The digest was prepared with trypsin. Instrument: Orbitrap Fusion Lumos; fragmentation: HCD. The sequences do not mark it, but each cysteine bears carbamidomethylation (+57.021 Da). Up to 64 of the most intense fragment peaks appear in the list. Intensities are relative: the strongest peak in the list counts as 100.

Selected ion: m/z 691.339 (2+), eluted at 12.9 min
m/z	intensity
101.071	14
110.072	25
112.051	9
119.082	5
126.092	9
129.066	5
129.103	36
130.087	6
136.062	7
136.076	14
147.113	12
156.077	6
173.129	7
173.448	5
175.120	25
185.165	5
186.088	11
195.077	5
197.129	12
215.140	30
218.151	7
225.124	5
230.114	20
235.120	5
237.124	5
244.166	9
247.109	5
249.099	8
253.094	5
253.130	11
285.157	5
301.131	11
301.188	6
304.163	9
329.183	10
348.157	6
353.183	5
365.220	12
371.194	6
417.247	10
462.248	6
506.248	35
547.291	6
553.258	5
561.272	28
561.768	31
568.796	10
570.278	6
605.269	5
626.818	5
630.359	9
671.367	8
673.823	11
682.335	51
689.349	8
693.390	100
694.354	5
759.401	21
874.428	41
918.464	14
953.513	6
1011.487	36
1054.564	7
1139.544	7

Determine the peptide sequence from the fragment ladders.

Neutral mass 1380.663 Da (precursor m/z 691.339, 2+).

y ladder, read from the C-terminal end, beginning with water plus a proton (19.018):
y1 175.120: +156.102 = R
y2 304.163: +129.043 = E
y3 417.247: +113.084 = L/I
y5 630.359: +213.112 = a gap that could be G + R, or N + V
y6 759.401: +129.042 = E
y7 874.428: +115.027 = D
y8 1011.487: +137.059 = H
y9 1139.544: +128.057 = Q
End of the y ladder to MH+: 242.13 = a gap that could be E + L/I, or K + N

Together the steps give [242.13]QHDE[213.112]LER, with each open stretch written as its mass. L stands for leucine or isoleucine, which have the same mass.

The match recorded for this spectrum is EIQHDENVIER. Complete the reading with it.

EI weighs 242.127, for the gap of 242.13.
NV weighs 213.111, for the gap of 213.112.
Whole peptide: calculated 1380.663 Da, measured 1380.663.

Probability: 0.99
Interpreted peaks:
* 175.120 = y1
* 304.163 = y2
* 417.247 = y3
* 630.359 = y5
* 759.401 = y6
* 874.428 = y7
* 1011.487 = y8
* 506.248 = y8++
* 1139.544 = y9
* 570.278 = y9++
* 626.818 = y10++
* 371.194 = b3
* 561.272 = y9-H2O++
* 561.768 = y9-NH3++
* 225.124 = b2-H2O
* 353.183 = b3-H2O
* 605.269 = b5-H2O
* 215.140 = a2
* 682.335 = precursor-H2O++
* 253.094 = HD internal
* 101.071 = Imm-Q
* 110.072 = Imm-H